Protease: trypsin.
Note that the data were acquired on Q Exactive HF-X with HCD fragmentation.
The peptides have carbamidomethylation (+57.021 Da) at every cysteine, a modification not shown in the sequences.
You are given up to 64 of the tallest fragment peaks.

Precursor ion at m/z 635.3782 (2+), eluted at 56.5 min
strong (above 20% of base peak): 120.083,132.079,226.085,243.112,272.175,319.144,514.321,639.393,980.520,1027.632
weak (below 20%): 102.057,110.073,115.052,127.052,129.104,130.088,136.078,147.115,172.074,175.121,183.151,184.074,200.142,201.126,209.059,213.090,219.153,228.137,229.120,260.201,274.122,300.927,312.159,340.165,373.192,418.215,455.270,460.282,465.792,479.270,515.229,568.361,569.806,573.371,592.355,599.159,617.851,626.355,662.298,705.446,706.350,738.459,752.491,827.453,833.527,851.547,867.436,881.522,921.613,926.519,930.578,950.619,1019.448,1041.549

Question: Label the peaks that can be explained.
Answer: {"y1": 147.115, "y4": 460.282, "y5": 573.371, "y7": 833.527, "y8": 930.578, "y8 2+": 465.792, "y9": 1027.632, "y9 2+": 514.321, "b2": 243.112, "b3": 340.165, "y1-H2O": 129.104, "y1-NH3": 130.088, "b2-NH3": 226.085, "internal PPFL": 455.270, "internal PPFLL": 568.361, "internal PPFLLA": 639.393, "imm E": 102.057, "imm F": 120.083}

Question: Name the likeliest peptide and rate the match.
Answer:
* NQPPFLLAIEK: 0.90